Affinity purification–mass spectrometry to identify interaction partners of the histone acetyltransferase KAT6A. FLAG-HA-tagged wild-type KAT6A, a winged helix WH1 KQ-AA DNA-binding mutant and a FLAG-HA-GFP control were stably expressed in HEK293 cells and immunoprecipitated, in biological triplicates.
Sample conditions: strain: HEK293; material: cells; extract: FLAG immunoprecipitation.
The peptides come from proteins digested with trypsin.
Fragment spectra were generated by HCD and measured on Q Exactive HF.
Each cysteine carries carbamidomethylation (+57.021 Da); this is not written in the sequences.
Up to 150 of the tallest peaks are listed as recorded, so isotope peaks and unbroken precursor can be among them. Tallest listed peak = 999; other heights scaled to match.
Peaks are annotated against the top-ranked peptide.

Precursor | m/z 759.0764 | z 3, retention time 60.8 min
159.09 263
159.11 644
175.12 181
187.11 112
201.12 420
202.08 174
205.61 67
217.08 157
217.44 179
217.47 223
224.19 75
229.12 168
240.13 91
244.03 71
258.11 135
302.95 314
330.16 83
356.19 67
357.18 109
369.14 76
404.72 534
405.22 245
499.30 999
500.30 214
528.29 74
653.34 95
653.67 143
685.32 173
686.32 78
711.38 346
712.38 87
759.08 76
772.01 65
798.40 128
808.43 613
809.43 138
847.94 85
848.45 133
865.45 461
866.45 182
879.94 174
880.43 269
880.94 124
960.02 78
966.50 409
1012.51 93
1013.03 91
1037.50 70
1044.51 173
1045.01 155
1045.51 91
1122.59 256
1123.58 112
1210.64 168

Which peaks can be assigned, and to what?
ion	m/z
y1	175.12
y4	499.30
y6	711.38
y6 2+	356.19
y7	808.43
y7 2+	404.72
y8	865.45
y9	966.50
y11	1122.59
y18 2+	960.02
b2	229.12
b3	357.18
b6	685.32
b7	798.40
b11	1210.64
a2	201.12
p 3+	759.08
int. QE	258.11
y7 2+ M+1	405.22
y4 M+1	500.30
b6 M+1	686.32
y6 M+1	712.38
y7 M+1	809.43
y8 M+1	866.45

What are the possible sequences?
1) DIQEQALQKVGVTGPPDPQVR (very strong, 99%)

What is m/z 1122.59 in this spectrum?
That's y11 at m/z 1122.59, in other words the last 11 residues (GVTGPPDPQVR), charge 1+.

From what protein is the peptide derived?
Histone acetyltransferase KAT6A (KAT6A, Q92794), residues 487 to 507.